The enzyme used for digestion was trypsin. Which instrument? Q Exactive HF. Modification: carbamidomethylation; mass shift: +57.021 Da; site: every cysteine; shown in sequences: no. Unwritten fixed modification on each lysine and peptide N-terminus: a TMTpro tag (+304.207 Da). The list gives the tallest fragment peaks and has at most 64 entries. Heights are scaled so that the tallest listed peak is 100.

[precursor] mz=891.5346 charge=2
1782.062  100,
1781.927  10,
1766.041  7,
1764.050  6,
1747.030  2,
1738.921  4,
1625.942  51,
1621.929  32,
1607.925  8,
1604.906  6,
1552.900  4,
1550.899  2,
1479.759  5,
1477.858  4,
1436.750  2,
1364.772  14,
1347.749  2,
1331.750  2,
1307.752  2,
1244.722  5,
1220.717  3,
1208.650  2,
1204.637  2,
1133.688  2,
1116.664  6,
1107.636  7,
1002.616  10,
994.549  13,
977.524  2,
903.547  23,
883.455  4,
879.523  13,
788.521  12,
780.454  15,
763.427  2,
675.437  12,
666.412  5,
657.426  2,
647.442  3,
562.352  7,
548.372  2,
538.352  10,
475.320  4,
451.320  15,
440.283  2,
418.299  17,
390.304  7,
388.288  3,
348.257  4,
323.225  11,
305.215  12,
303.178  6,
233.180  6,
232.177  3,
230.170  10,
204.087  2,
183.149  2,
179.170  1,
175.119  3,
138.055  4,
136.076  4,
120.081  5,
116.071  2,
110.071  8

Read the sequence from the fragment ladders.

The neutral mass is 1781.055 Da for the 2+ precursor at m/z 891.5346.

Stepping through the y ions from the C-terminus, beginning from water plus a proton (19.018):
y1 451.320: +432.302 = K(+304.21)
y2 538.352: +87.032 = S
y3 666.412: +128.060 = Q
y4 780.454: +114.042 = N
y5 879.523: +99.069 = V
y6 994.549: +115.026 = D
y7 1107.636: +113.087 = L/I
y8 1220.717: +113.081 = L/I
y9 1307.752: +87.035 = S
y10 1364.772: +57.020 = G
From the final y ion to the whole peptide (MH+): 417.29 = L/I with the terminal +304.21

b ions, from the N-terminus, starting at a proton (1.007):
b1 418.299: +417.292 = L/I with the terminal +304.21
b2 475.320: +57.021 = G
b3 562.352: +87.032 = S
b4 675.437: +113.085 = L/I
b5 788.521: +113.084 = L/I
b6 903.547: +115.026 = D
b7 1002.616: +99.069 = V
b8 1116.664: +114.048 = N
b9 1244.722: +128.058 = Q
b10 1331.750: +87.028 = S
Gap between the last b ion and the whole peptide (MH+, less water): 432.30 = K(+304.21)

The matching sequence is IGSLIDVNQSK, which has a calculated mass of 1781.054 Da. Telling L from I takes more than these masses.

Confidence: 99%
Peak identities:
mz,ion
1782.062,precursor
903.547,b6
418.299,b1
451.320,y1
780.454,y4
1364.772,y10
994.549,y6
879.523,y5
675.437,b4
305.215,tag ion
788.521,b5
1002.616,b7
538.352,y2
562.352,b3
390.304,a1
1107.636,y7
1116.664,b8
666.412,y3
1244.722,b9
475.320,b2
1220.717,y8
647.442,a4
763.427,y4-NH3
1307.752,y9
1331.750,b10
977.524,y6-NH3
1347.749,y10-NH3
657.426,b4-H2O